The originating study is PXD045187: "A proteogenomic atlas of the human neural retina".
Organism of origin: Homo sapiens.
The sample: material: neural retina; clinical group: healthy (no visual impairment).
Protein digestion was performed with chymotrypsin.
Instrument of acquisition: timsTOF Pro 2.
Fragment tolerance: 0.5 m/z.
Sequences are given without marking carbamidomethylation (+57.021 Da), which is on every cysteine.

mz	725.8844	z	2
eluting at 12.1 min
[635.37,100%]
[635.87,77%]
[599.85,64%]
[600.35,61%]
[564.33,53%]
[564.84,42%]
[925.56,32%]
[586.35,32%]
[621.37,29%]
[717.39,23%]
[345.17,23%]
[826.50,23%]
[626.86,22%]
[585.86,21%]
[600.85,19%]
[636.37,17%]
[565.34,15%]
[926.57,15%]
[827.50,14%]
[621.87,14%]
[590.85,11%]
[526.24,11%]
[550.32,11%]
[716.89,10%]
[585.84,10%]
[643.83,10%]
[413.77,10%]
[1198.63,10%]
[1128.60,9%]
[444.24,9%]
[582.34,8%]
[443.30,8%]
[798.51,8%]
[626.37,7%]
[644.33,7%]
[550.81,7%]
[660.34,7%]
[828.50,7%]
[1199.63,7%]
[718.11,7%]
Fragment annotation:
ion	m/z
y5	526.24
b7	826.50
b7^2+	413.77
b8 +V	925.56
b10^2+ +SD	564.33
b11 +A	1198.63
b11^2+	599.85
b12^2+ +A	635.37
b5-17	582.34
b12-18^2+	626.37
a7	798.51
prec-18^2+	716.89
b7 13C	827.50
b8 13C	926.57
b11 13C	1199.63
Proposed peptides:
1) VRKNTQVVSDAAY (almost certain, 99%)
Modified residues: none | Calculated mass: 1449.7576 Da | Mass error: -2.3 ppm | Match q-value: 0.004 | Taxon: Homo sapiens | Precursor neutral mass: 1449.754 Da | Specificity: one end was not made by the enzyme | Stretches of unproven order: V1-V7, S9-D10